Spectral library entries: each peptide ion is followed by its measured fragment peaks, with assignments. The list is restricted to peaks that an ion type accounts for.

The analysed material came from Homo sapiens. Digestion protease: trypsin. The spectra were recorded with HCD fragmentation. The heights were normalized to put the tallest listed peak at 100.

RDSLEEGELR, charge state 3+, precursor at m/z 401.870
84.045 36 imm. E-H2O
86.097 100 imm. L/I
102.056 53 imm. E
112.088 7 imm. R-NH3
158.093 9 y1-NH3+
159.077 3 internal EG-CO
173.129 7 internal SL-CO
175.119 61 y1+
183.112 4 internal SL-H2O
187.072 5 internal EG
201.124 7 internal SL
271.177 7 y2-NH3+
272.136 11 b2+
288.204 28 y2+
331.171 7 a3+
359.168 33 b3+
417.246 4 y3+
444.258 19 a4+
472.253 35 b4+
474.268 28 y4+
573.300 7 a5+
585.300 8 y5-H2O+
601.296 23 b5+
603.312 21 y5+
714.345 5 y6-H2O+
732.357 5 y6+
Conf.: 0.99

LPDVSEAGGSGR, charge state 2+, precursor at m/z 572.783
84.045 12 imm. E-H2O
86.097 75 imm. L/I
102.056 20 imm. E
112.088 18 imm. R-NH3
157.109 23 y1-H2O+
158.093 17 y1-NH3+
175.119 86 y1+
183.150 28 a2+
211.145 15 b2+
312.155 36 internal PDV
326.172 35 b3+
397.248 15 a4+
399.188 8 internal PDVS
425.241 9 b4+
433.216 30 y5+
504.252 40 y6+
507.235 12 y11-H2O++
516.242 85 y11++
633.296 31 y7+
720.328 100 y8+
819.395 36 y9+
934.423 50 y10+
1031.477 16 y11+
Conf.: 0.99

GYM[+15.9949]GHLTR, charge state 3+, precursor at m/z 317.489
74.061 5 imm. T
86.097 100 imm. L/I
110.072 11 imm. H
112.087 3 imm. R-NH3
136.076 45 imm. Y
158.094 3 y1-NH3+
175.119 13 y1+
193.098 31 a2+
195.089 2 internal GH
197.129 10 internal LT-H2O
215.140 3 internal LT
263.659 15 y4++
276.168 9 y2+
292.170 9 y5++
333.688 14 y6-CH4SO++
365.689 7 y6++
389.252 14 y3+
526.313 3 y4+
583.330 5 y5+
Conf.: 0.99

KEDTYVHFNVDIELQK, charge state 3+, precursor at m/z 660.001
136.076 100 imm. Y
147.113 69 y1+
201.124 29 internal DI-CO
215.140 27 internal IE-CO
229.120 13 internal DI
240.135 29 b2-H2O+
242.152 18 internal LQ
243.134 22 internal IE
257.164 20 y2-H2O+
258.144 41 b2+
275.172 16 y2+
388.257 19 y3+
428.695 15 b7-NH3++
437.209 29 b7++
567.767 19 b9++
621.830 24 y10++
630.391 18 y5+
654.328 13 precursor-NH3+++
666.297 23 b11-NH3++
674.815 45 b11++
719.335 17 b6-NH3+
731.360 19 b12++
736.357 40 b6+
787.361 16 b13-NH3++
795.881 24 b13++
844.491 16 y7+
855.404 13 b7-H2O+
860.939 15 y14++
873.411 20 b7+
925.464 17 y15++
958.522 36 y8+
1105.590 29 y9+
1242.653 15 y10+
Conf.: 0.99

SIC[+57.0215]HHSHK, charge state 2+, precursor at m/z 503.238
84.082 45 imm. K-NH3
86.097 10 imm. L/I
101.108 8 imm. K
110.072 35 imm. H
129.103 43 y1-H2O+
130.087 22 y1-NH3+
133.043 30 imm. C(cam)
147.113 44 y1+
173.129 100 a2+
201.124 11 b2+
266.162 10 y2-H2O+
284.173 11 y2+
371.204 13 y3+
394.175 9 y6-H2O++
403.180 24 y6++
490.253 8 y4-H2O+
494.227 16 precursor-H2O++
498.216 7 b4+
508.266 14 y4+
607.279 6 a5+
635.274 7 b5+
645.323 9 y5+
722.302 6 b6+
805.352 20 y6+
Conf.: 0.99